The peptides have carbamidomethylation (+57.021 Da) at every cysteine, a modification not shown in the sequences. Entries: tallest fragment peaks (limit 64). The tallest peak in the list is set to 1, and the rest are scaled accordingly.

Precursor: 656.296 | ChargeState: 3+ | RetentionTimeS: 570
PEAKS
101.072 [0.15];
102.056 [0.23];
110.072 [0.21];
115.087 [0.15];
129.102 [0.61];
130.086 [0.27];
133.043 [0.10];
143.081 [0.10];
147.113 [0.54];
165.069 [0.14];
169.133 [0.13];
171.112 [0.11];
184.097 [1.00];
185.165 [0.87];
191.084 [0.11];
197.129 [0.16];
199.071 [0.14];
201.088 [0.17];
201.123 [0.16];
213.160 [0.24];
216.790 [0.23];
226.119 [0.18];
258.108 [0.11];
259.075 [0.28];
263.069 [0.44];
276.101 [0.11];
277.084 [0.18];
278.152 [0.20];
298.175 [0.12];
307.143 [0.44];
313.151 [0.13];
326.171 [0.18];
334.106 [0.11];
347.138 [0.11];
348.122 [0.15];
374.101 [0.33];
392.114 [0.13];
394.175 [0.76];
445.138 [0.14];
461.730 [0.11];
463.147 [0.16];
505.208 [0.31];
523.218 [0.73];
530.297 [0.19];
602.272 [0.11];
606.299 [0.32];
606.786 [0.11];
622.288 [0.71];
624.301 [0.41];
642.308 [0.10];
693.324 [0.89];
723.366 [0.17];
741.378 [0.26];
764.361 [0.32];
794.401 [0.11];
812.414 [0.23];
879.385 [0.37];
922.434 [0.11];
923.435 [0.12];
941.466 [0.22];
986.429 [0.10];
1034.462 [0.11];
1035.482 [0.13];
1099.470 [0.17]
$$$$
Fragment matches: y1 +K at 147.113, y2 +C at 307.143, y3 +S at 394.175, y4 +E at 523.218, y5 +V at 622.288, y6 +A at 693.324, y7 +A at 764.361, y8 +D at 879.385, b2 +VP at 197.129, b6 at 741.378, b7 +A at 812.414, b8 +E at 941.466, y1-18 at 129.102, y1-17 at 130.086, y4-18 at 505.208, b6-18 at 723.366, b7-18 at 794.401, a2 at 169.133, int AA-28 at 115.087, int AA at 143.081, int AV at 171.112, int AE at 201.088, int PQ at 226.119, int DAA at 258.108, int EM(+15.99)-18 at 259.075, int M(+15.99)D at 263.069, int EM(+15.99) at 277.084, int PQS at 313.151, int M(+15.99)DA at 334.106, int AEM(+15.99) at 348.122, int EM(+15.99)D-18 at 374.101, int EM(+15.99)D at 392.114, int AEM(+15.99)D at 463.147, int PQSTK(+100.02) at 642.308, imm(Q) at 101.072, imm(E) at 102.056, imm(C(cam)) at 133.043
Peptide call: VPQSTK(+100.02)AEM(+15.99)DAAVESCK
Match probability: 99%
Other candidates: none found
Formula: C79H131N21O33S2
Share of listed intensity explained: 64%
Protein: Methylmalonate-semialdehyde/malonate-semialdehyde dehydrogenase [acylating], mitochondrial (Aldh6a1, Q9EQ20)
Protein's organism: Mus musculus
Observed mass: 1965.866 Da

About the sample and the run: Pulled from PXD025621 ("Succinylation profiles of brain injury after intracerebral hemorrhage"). Origin (species): Mus musculus. Recorded for this sample: strain: C57BL/6; material: brain tissue; treatment: sham (saline injection); time: 3 days after surgery; extract: succinyllysine-enriched peptides. Protein digestion was performed with trypsin. Instrument = Q Exactive HF; fragmentation = HCD.